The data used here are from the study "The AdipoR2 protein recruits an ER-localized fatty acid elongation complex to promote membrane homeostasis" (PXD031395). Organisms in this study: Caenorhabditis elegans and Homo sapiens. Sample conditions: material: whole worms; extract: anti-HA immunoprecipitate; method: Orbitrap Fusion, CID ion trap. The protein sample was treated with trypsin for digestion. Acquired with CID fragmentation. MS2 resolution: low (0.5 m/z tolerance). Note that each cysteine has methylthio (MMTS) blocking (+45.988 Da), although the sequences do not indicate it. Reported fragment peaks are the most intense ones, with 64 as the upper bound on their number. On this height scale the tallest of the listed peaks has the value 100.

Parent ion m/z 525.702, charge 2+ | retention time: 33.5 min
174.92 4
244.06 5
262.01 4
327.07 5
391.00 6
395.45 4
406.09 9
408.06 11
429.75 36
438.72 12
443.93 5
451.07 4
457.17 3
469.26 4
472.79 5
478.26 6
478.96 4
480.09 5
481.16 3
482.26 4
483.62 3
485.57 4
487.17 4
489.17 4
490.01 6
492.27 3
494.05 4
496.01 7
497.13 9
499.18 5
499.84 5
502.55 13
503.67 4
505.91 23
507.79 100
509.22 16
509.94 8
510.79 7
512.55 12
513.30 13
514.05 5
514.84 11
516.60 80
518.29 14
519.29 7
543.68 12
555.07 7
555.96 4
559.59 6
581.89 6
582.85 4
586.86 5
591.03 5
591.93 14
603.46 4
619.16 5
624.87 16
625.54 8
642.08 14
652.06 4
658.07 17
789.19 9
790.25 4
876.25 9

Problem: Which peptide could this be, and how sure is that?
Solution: SSSFSCGSSR
Confidence: 99%
Also possible: -

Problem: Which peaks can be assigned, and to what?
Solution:
- prec-H2O++, 516.60
- y(8)-H2O++, 429.75
- y(6)+, 642.08
- y(8)++, 438.72
- y(7)+ or b(8)+, 789.19
- y(4)+, 406.09
- y(8)+, 876.25
- y(5)+, 555.07
- b(5)+, 496.01
- b(4)-H2O+, 391.00

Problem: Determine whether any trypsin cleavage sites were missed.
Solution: Missed sites: 0.

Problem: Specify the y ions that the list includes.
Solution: y4, y5, y6 and y8.

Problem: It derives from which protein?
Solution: Keratin, type II cuticular Hb5 (KRT85, P78386, Homo sapiens), residues 493 to 502.

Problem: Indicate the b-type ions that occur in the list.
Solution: b5.